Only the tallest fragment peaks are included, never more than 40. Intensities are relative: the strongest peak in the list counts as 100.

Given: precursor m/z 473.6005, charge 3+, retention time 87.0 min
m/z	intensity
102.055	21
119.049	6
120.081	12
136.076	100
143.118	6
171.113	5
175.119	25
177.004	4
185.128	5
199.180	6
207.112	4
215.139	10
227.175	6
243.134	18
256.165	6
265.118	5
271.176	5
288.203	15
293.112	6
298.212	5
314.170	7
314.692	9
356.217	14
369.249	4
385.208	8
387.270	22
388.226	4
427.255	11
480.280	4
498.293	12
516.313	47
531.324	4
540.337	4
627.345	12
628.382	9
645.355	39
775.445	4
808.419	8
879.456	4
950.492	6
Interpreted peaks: y1 +R at 175.119 | y2 +I at 288.203 | y3 +V at 387.270 | y4 +E at 516.313 | y5 +E at 645.355 | y6 +Y at 808.419 | y7 +A at 879.456 | y8 +A at 950.492 | b2 +LE at 243.134 | b3 +L at 356.217 | b5 +LA at 540.337 | y2-NH3 at 271.176 | y5-H2O at 627.345 | a2 at 215.139 | int. LA at 185.128 | int. LL-CO at 199.180 | int. LL at 227.175 | int. LAA at 256.165 | int. YE-CO at 265.118 | int. YE at 293.112 | int. LLA at 298.212 | int. LLAA at 369.249 | int. ELLA at 427.255 | imm E at 102.055 | imm Y at 136.076
Matches:
#1 LELLAAYEEVIR (0.99)
Modifications: none; Chemical formula: C65H107N15O20; Error: -1.4 ppm; Explained intensity: 80%; Cleavages seen: 10 of 11; Precursor neutral mass: 1417.780 Da; Stretches of unproven order: L1-E2

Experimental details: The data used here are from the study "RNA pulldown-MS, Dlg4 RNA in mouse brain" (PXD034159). Derived from Mus musculus. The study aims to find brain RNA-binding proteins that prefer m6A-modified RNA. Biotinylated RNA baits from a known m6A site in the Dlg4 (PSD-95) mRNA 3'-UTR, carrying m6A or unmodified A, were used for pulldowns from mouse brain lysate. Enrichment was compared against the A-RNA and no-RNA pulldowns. Adult mouse brain lysate incubated with 5'-biotin RNA probes (A or m6A) on streptavidin-agarose, washed, eluted with free biotin; LC-MS/MS on Q Exactive HF, some runs by MudPIT. Digestion enzyme: trypsin. Recorded on Q Exactive HF.